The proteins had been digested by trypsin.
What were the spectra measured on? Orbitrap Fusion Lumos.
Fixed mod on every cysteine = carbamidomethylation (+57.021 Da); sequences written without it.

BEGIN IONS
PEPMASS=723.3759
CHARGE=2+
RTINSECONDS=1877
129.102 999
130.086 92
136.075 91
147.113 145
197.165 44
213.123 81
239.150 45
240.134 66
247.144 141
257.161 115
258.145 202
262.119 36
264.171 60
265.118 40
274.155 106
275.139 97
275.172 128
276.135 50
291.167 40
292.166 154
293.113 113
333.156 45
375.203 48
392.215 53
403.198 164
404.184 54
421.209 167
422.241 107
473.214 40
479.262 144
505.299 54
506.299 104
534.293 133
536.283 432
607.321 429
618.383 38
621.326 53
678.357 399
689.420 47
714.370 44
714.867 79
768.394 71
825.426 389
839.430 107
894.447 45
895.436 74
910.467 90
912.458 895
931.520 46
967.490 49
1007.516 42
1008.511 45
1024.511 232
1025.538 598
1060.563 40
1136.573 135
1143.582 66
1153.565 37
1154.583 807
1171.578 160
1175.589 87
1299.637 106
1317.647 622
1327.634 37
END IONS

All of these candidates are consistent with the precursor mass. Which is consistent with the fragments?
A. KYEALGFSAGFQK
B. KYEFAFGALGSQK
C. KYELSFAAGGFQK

Best fit: C

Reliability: 0.99
Fragment matches:
ion	m/z
y1-H2O	129.10
y1-NH3	130.09
imm. Y	136.08
y1	147.11
y2-H2O	257.16
y2-NH3	258.15
internal GGF	262.12
a2	264.17
internal YE-CO	265.12
b2-H2O	274.16
b2-NH3	275.14
y2	275.17
internal FQ	276.14
b2	292.17
internal YE	293.11
internal GFQ	333.16
b3-H2O	403.20
b3-NH3	404.18
b3	421.21
y3	422.24
y4	479.26
a4	506.30
b4	534.29
y5	536.28
y6	607.32
b5	621.33
y7	678.36
parent-H2O^2	714.37
parent-NH3^2	714.87
b6	768.39
y8	825.43
b7	839.43
y9-H2O	894.45
y9-NH3	895.44
b8	910.47
y9	912.46
b9	967.49
y10-NH3	1008.51
b10	1024.51
y10	1025.54
y11-H2O	1136.57
a11	1143.58
b11-H2O	1153.57
y11	1154.58
b11	1171.58
b12	1299.64
y12	1317.65